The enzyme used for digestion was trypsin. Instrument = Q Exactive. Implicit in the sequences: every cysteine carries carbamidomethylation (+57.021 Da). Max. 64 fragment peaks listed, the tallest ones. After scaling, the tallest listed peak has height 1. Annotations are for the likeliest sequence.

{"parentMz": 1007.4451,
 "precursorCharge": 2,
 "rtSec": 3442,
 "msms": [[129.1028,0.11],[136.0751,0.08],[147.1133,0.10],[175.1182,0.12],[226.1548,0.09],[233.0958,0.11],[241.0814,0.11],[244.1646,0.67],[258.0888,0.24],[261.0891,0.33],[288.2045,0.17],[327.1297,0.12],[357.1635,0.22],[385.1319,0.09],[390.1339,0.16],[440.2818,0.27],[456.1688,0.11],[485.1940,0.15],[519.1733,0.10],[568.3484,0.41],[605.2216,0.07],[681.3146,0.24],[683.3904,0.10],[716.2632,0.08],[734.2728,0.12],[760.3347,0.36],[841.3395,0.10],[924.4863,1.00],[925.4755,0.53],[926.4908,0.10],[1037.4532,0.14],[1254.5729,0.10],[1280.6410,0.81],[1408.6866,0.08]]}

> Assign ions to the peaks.
y10: 924.4863
y13: 1280.6410
y2: 244.1646
y6: 568.3484
b2: 261.0891
y4: 440.2818
internal PC: 258.0888
b3: 390.1339
b7: 734.2728
a2: 233.0958
y1-H2O: 129.1028
b4: 519.1733
y1: 147.1133
y2-H2O: 226.1548
y15: 1408.6866
b7-H2O: 716.2632

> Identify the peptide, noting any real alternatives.
MEEESGAPCVPSGN[+0.9840]GAPVPK, probability 0.95

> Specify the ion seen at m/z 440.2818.
That's y4 at m/z 440.2818, in other words the last 4 residues (PVPK), charge 1+.

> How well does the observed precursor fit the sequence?
Using the theoretical m/z of 1007.4482, one obtains an error of -3.1 ppm.